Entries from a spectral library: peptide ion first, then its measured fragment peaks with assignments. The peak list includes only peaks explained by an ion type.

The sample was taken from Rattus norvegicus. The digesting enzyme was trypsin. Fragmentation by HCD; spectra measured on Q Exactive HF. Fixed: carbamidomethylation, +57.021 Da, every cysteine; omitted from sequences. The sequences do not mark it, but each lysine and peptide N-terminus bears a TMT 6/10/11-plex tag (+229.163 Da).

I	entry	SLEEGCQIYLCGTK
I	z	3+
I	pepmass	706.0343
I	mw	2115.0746
#peak_mz|relative abundance|assignment
101.071|17|Q immonium
133.043|24|C(cam) immonium
136.076|53|Y immonium
230.171|24|tag ion
249.160|13|int. IY-CO
277.155|8|int. IY
289.097|10|int. CQ
338.686|10|y4-H2O++
347.693|10|y4++
376.276|31|y1+
430.286|8|b2+
477.324|20|y2+
516.336|7|y3-H2O+
534.346|77|y3+
559.331|28|b3+
676.366|8|y4-H2O+
688.373|30|b4+
694.377|100|y4+
745.395|34|b5+
807.462|45|y5+
905.424|24|b6+
970.525|36|y6+
1033.484|78|b7+
1146.572|32|b8+
1309.638|11|b9+
Est. probability: 0.99

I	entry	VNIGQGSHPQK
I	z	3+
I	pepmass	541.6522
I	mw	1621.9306
#peak_mz|relative abundance|assignment
110.072|82|H immonium
230.171|21|tag ion
292.684|5|y3-NH3++
301.198|30|y3++
329.241|6|b1+
369.728|10|y4++
376.275|25|y1+
443.283|7|b2+
502.780|5|b8-H2O++
504.334|17|y2+
511.786|4|b8++
556.367|9|b3+
601.388|100|y3+
613.389|10|b4+
647.857|4|y10++
741.443|9|b5+
798.468|12|b6+
857.510|8|a7+
867.491|9|b7-H2O+
885.501|37|b7+
994.563|4|a8+
1022.561|7|b8+
Est. probability: 0.99